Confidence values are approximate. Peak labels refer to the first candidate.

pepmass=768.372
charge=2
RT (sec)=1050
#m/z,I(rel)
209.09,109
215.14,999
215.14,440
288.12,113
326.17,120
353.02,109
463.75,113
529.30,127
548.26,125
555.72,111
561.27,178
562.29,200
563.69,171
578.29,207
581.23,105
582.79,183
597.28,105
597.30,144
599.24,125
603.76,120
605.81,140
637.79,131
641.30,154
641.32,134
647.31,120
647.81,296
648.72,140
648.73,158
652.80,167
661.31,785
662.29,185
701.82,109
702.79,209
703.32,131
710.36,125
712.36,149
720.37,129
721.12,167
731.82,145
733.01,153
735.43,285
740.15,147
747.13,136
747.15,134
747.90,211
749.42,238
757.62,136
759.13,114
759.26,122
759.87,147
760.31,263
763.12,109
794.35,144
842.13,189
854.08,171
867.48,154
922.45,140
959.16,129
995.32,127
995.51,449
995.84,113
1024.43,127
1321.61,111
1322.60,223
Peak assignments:
215.14 → y_2
326.17 → y_3-18
561.27 → b_10^2
562.29 → b_5
652.80 → b_12-17^2
661.31 → b_12^2
662.29 → y_12^2
703.32 → y_7
759.87 → precursor-17^2
1321.61 → b_12
Matches: {"VLGEYDRSSNAEPV": "90%"}
Modifications: none; Formula: C65H102N18O25; Calculated mass: 1534.7264 Da; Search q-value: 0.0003; Measured neutral mass: 1534.729 Da; Order taken from the database: V1-L2, G3-Y5, D6-R7, S8-N10, A11-E12, P13-V14

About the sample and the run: Organism: Mus musculus. A protease was not used on the sample before the peptides were measured. Source instrument: timsTOF HT.